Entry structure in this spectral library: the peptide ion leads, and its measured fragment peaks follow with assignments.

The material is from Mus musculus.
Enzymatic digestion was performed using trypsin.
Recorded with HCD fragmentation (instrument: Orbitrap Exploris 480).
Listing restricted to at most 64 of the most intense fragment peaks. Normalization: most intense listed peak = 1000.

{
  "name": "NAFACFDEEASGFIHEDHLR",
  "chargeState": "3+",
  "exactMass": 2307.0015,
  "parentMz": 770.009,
  "mzs": [120.0808,158.0924,953.4167,186.0875,988.4252,333.1557,952.9152,1062.4698,211.1440,806.3906,183.1492,1061.9801,1079.5298,901.4092,985.5153,1210.5942,1123.5642,1051.0228,175.1189,827.8819,761.4048,425.2653,1281.6385,761.8477,110.0710,669.3315,920.4614,141.0658,641.3236,244.1661,342.1835,191.1187,919.4788,1124.5892,219.1135,533.3030,136.0753,848.4454,935.4840,980.4399,1022.5227,648.2933,902.4274,1228.6869,1102.9896,560.2880,540.2878,554.3325,1067.5679,986.0014,906.4227,1066.5570,404.1973,113.0713,646.3885,316.1324,1229.6665,713.3802,1363.6986,129.1024,713.8649,714.3435,1053.4742,1295.6854],
  "intensities": [1000,707,593,543,530,483,464,461,456,400,354,325,307,283,282,275,268,244,239,238,225,216,211,200,186,186,184,176,172,157,156,153,145,143,140,138,133,133,133,131,129,128,126,123,115,113,112,110,110,108,105,103,103,101,99,99,98,98,97,97,96,93,93,90],
  "annotation": ["immonium F","a2","y16²⁺ isotope","b2","y17²⁺","b3","y16²⁺","","","y6","","y18²⁺","","y15²⁺","","y10","y9","","y1","y14²⁺","","y3","y11","y13-NH3²⁺","immonium H","y5","","","y11²⁺","","","AF-CO internal","y7","","AF internal","","","","","","","","","","","","y4","","y8 isotope","","","y8","b4","","","b3-NH3","","","","","","","",""]
}
How sure: 99%